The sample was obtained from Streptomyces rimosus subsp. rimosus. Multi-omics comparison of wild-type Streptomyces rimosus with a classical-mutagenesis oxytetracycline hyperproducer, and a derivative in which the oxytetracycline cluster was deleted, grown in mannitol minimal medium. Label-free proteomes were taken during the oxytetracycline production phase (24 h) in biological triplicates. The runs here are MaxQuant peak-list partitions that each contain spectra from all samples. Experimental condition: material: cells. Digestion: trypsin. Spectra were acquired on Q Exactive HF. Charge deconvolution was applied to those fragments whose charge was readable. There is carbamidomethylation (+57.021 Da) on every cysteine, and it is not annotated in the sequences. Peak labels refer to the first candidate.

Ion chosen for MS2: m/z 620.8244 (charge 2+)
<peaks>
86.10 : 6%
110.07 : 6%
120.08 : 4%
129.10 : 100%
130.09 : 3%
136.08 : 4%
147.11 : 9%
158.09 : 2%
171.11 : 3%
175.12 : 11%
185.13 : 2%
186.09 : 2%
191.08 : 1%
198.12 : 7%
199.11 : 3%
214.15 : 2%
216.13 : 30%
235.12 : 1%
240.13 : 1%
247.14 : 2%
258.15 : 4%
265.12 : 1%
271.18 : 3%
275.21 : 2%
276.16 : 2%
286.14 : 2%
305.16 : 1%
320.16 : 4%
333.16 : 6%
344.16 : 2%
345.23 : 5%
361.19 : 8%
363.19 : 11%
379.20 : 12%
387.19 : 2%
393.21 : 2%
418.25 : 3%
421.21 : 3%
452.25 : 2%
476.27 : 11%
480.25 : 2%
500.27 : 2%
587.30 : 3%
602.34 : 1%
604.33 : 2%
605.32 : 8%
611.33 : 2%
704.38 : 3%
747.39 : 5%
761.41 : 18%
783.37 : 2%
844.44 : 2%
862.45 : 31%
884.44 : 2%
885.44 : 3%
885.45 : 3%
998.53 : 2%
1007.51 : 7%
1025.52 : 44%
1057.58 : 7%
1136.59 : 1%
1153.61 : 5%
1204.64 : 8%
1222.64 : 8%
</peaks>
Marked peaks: 147.11 (y1); 276.16 (y2); 363.19 (y3); 476.27 (y4); 605.32 (y5); 704.38 (y6); 761.41 (y7); 862.45 (y8); 1025.52 (y9); 1153.61 (y10); 216.13 (b2); 379.20 (b3); 480.25 (b4); 129.10 (y1-H2O); 130.09 (y1-NH3); 258.15 (y2-H2O); 587.30 (y5-H2O); 844.44 (y8-H2O); 1007.51 (y9-H2O); 1136.59 (y10-NH3); 198.12 (b2-H2O); 199.11 (b2-NH3); 361.19 (b3-H2O); 452.25 (a4); 265.12 (internal YT); 286.14 (internal GVE); 387.19 (internal TGVE); 393.21 (internal KYT); 421.21 (internal YTGV); 86.10 (imm. L/I); 136.08 (imm. Y)
Best candidate: SKYTGVELSEK - almost certain
Mods: none
Formula: C54H89N13O20